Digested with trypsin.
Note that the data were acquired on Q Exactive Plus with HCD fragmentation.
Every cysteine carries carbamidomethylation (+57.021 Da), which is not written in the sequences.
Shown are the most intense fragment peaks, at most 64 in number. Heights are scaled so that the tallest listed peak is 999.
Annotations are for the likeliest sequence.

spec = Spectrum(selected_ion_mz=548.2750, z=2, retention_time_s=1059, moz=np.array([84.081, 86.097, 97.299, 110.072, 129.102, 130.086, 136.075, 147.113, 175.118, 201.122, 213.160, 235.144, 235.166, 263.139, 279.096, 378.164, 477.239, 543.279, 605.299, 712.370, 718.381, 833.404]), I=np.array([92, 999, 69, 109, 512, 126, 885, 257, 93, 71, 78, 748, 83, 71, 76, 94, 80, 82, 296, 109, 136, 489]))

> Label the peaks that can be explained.
* 86.097 = imm(L/I)
* 136.075 = imm(Y)
* 175.118 = y1
* 235.144 = a2
* 263.139 = b2
* 279.096 = YD internal
* 378.164 = b3
* 477.239 = y4
* 605.299 = y5
* 718.381 = y6
* 833.404 = y7

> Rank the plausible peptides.
VYDLQTNSR [high]

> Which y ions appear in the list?
y1, y4, y5, y6 and y7.